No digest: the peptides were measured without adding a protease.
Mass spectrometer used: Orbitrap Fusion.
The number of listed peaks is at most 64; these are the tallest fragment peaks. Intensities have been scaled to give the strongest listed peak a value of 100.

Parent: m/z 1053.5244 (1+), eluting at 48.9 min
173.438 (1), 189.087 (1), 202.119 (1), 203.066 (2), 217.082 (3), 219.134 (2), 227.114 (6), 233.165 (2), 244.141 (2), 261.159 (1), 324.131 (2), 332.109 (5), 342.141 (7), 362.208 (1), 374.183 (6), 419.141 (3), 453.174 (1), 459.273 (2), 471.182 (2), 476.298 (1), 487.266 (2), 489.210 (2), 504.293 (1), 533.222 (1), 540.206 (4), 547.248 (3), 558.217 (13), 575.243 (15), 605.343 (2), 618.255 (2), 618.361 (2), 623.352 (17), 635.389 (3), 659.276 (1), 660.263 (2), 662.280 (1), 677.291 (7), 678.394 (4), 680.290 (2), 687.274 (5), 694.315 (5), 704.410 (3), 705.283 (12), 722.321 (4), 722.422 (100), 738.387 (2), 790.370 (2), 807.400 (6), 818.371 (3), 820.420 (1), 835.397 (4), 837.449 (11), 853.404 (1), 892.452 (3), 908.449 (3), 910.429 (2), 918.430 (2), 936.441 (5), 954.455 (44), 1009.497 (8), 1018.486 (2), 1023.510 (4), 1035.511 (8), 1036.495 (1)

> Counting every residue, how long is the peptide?
9 residues in total.

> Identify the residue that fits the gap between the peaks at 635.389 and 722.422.
A gap of 87.033 fits serine (S), residue mass 87.032.

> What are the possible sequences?
SEDSRFITV (confidence 0.99)

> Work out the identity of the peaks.
* 219.134 = y2
* 635.389 = y5
* 722.422 = y6
* 837.449 = y7
* 217.082 = b2
* 332.109 = b3
* 419.141 = b4
* 575.243 = b5
* 835.397 = b7
* 936.441 = b8
* 618.361 = y5-NH3
* 704.410 = y6-H2O
* 820.420 = y7-NH3
* 558.217 = b5-NH3
* 705.283 = b6-NH3
* 818.371 = b7-NH3
* 918.430 = b8-H2O
* 189.087 = a2
* 547.248 = a5
* 807.400 = a7
* 908.449 = a8
* 1035.511 = parent-H2O
* 1036.495 = parent-NH3
* 203.066 = DS internal
* 233.165 = FI-CO internal
* 244.141 = SR internal
* 261.159 = FI internal
* 362.208 = FIT internal
* 504.293 = SRFI internal